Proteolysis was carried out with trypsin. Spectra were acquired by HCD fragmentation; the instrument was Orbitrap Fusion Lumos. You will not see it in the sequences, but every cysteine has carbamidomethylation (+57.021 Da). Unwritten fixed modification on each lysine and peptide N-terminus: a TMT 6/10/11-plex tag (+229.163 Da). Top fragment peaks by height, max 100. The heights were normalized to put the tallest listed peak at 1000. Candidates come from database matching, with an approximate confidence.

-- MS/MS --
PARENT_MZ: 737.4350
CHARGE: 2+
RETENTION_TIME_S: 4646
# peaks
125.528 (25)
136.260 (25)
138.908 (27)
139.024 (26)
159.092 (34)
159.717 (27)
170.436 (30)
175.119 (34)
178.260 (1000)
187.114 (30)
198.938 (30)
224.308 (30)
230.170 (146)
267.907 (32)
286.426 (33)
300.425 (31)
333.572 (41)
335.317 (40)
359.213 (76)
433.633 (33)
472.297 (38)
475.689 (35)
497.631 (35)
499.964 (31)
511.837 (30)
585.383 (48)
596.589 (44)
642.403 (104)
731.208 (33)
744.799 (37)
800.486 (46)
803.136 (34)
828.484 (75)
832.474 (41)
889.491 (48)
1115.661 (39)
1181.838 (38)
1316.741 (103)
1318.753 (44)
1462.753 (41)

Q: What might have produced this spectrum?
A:
* ELLGWVSTLAR (confidence 99%)

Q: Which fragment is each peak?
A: 159.09 = immonium W | 175.12 = y1 | 230.17 = intact tag | 359.21 = b1 | 472.30 = b2 | 585.38 = b3 | 642.40 = b4 | 800.49 = a5 | 828.48 = b5 | 832.47 = y7 | 889.49 = y8 | 1115.66 = y10

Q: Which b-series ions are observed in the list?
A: b1, b2, b3, b4 and b5.

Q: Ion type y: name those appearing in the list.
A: y1, y7, y8 and y10.

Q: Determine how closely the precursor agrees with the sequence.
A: Using the theoretical m/z of 737.4350, one obtains an error of 0.0 ppm.

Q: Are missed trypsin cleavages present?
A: It has none.